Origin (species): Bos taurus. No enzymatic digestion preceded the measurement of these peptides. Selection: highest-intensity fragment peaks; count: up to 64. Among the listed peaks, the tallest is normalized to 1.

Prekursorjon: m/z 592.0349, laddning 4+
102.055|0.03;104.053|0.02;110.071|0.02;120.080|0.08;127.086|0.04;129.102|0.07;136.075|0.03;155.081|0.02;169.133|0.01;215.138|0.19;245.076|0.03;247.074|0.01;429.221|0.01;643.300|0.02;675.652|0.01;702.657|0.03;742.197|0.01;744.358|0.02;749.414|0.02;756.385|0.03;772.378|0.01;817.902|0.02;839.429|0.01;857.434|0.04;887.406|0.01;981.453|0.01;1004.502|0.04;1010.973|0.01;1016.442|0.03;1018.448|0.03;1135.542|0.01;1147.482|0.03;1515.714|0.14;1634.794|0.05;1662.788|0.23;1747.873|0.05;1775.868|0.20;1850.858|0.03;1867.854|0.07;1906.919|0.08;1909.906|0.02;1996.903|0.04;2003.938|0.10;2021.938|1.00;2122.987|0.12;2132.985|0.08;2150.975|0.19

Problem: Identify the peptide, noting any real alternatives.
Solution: GPSSDKALTFMKDHFLMDEPV
Confidence in the match: very strong
Also possible: none found

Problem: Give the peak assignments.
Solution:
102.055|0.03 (imm E);104.053|0.02 (imm M);110.071|0.02 (imm H);120.080|0.08 (imm F);127.086|0.04 (a2);129.102|0.07 (unknown);136.075|0.03 (unknown);155.081|0.02 (b2);169.133|0.01 (unknown);215.138|0.19 (y2);245.076|0.03 (internal DE);247.074|0.01 (internal MD);429.221|0.01 (b9++);643.300|0.02 (b7);675.652|0.01 (unknown);702.657|0.03 (unknown);742.197|0.01 (unknown);744.358|0.02 (unknown);749.414|0.02 (unknown);756.385|0.03 (b8);772.378|0.01 (unknown);817.902|0.02 (unknown);839.429|0.01 (b9-H2O);857.434|0.04 (b9);887.406|0.01 (unknown);981.453|0.01 (unknown);1004.502|0.04 (b10);1010.973|0.01 (unknown);1016.442|0.03 (unknown);1018.448|0.03 (unknown);1135.542|0.01 (b11);1147.482|0.03 (unknown);1515.714|0.14 (b14);1634.794|0.05 (a15);1662.788|0.23 (b15);1747.873|0.05 (a16);1775.868|0.20 (b16);1850.858|0.03 (unknown);1867.854|0.07 (unknown);1906.919|0.08 (b17);1909.906|0.02 (unknown);1996.903|0.04 (unknown);2003.938|0.10 (b18-H2O);2021.938|1.00 (b18);2122.987|0.12 (a19);2132.985|0.08 (b19-H2O);2150.975|0.19 (b19)

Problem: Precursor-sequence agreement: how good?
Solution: The error is -1.1 ppm relative to the theoretical m/z of 592.0355.